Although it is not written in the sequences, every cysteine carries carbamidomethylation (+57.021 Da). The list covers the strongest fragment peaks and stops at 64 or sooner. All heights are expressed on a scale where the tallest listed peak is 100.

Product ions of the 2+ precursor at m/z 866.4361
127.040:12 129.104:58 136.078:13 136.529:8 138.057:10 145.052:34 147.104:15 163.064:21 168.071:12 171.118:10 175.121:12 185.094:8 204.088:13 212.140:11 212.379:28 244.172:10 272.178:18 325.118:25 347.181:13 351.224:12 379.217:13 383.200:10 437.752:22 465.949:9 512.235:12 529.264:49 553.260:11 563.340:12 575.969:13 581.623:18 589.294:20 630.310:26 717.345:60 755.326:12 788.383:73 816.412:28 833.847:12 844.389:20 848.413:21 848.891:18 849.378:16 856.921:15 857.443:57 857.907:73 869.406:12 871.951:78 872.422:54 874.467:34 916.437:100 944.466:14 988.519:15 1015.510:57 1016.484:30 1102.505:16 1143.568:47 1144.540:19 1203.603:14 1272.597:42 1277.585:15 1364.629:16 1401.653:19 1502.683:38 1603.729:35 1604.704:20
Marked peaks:
916.437,y8
788.383,y7
857.907,precursor-NH3++
717.345,b6
1015.510,b9
529.264,y4
1143.568,y10
1272.597,y11
1502.683,y13
1603.729,y14
816.412,b7
630.310,y5
589.294,b5
1401.653,y12
272.178,y2
1203.603,b11
944.466,b8
512.235,y4-NH3
175.121,y1
212.140,b2-H2O
Top candidate: KTTEEQVQASTPCPR
Estimated confidence: very high
Mods: only the fixed ones; Calculated monoisotopic mass: 1730.8257 Da; Error: +18.4 ppm; Share of listed intensity explained: 46%; Bonds covered: 13 of 14; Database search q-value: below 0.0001; Source protein: Ribosome biogenesis protein BOP1 (BOP1, Q14137); Residues: 96-110; Taxon: Homo sapiens; Observed mass: 1730.858 Da

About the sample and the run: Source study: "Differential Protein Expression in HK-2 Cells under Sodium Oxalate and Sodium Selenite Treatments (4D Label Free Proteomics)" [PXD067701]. Species of origin: Homo sapiens. The sample: strain: HK-2; material: cells; treatment: sodium oxalate. Proteins were digested with trypsin. For these measurements the instrument was Q Exactive and fragmentation was done by HCD.